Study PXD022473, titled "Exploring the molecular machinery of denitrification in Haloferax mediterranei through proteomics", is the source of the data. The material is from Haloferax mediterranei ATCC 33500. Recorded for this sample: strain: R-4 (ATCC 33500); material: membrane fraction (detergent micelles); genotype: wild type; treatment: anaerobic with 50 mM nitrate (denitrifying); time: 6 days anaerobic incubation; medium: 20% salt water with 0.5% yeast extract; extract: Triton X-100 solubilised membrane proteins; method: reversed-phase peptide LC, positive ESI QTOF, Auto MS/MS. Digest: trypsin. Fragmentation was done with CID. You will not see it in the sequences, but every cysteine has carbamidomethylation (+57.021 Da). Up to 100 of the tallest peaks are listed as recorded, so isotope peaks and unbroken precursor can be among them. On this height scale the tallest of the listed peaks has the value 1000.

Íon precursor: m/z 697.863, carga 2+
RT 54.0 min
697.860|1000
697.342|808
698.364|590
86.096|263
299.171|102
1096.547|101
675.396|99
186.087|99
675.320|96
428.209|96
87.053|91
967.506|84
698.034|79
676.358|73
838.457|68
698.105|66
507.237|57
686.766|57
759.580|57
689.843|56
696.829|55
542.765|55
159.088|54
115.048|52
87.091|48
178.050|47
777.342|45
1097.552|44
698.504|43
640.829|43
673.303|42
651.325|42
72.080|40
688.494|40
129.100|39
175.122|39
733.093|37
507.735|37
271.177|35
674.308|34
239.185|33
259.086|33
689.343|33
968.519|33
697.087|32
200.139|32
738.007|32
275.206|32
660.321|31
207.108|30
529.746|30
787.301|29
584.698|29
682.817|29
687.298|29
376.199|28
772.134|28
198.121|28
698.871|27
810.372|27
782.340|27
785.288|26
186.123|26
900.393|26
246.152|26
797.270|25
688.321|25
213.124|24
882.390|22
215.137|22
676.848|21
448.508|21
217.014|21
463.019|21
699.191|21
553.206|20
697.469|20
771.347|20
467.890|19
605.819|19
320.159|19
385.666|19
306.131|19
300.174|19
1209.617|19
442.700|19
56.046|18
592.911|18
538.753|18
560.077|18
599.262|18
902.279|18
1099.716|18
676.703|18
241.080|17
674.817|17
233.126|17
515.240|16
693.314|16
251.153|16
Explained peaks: 275.206 [y2] | 675.396 [y6] | 838.457 [y7] | 967.506 [y8] | 1096.547 [y9] | 1209.617 [y10] | 640.829 [y11++] | 115.048 [b1] | 186.087 [b2] | 299.171 [b3] | 428.209 [b4] | 777.342 [b7] | 129.100 [y1-H2O] | 87.053 [a1] | 271.177 [a3] | 689.343 [parent-NH3++] | 697.860 [parent++] | 86.096 [immonium L/I] | 300.174 [b3 13C] | 698.364 [parent++ 13C] | 698.871 [parent++ 13C2] | 1097.552 [y9 13C]
Putative IDs:
1. [Carbamyl]-AAIEEYGTELKK [90%]
Mods: carbamylation on the N-terminus
Formula: C61H99N15O22
Explained intensity: 48%
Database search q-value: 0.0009
Source protein: ABC transporter substrate-binding protein (oppA, I3R270)